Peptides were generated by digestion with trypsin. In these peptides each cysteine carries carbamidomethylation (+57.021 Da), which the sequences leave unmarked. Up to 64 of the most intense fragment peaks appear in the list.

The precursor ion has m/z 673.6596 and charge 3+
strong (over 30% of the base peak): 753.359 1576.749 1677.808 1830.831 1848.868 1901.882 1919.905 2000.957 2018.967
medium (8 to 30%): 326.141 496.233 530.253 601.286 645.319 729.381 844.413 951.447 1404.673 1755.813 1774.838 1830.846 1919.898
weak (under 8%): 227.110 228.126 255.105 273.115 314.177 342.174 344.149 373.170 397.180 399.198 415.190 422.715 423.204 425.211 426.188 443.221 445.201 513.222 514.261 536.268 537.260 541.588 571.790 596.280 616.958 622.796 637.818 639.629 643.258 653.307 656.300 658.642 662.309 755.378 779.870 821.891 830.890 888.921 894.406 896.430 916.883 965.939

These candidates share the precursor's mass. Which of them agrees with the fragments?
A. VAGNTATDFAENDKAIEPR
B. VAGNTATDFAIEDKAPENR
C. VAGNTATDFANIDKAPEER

C. b and y ions that find a matching peak: 13 for A, 13 for B and 18 for C.

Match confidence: 99%
Labelled peaks: [(1848.87, "y17"), (2018.97, "precursor"), (1576.75, "y14"), (753.36, "y13^2+"), (1919.91, "y18"), (1901.88, "y18-H2O"), (1677.81, "y15"), (1404.67, "y12"), (530.25, "y4"), (601.29, "y5"), (1830.85, "y17-H2O"), (1774.84, "y16-NH3"), (844.41, "y7"), (645.32, "y11^2+"), (951.45, "y18-H2O^2+"), (729.38, "y6"), (571.79, "y10^2+"), (514.26, "b6"), (779.87, "y14-H2O^2+"), (443.22, "b5"), (896.43, "y16^2+"), (342.17, "b4"), (422.72, "y7^2+"), (536.27, "y9^2+"), (415.19, "y3-H2O"), (426.19, "b5-NH3"), (513.22, "y4-NH3"), (255.11, "internal GNT-H2O"), (273.12, "internal GNT"), (830.89, "y15-NH3^2+"), (616.96, "y17^3+"), (425.21, "b5-H2O")]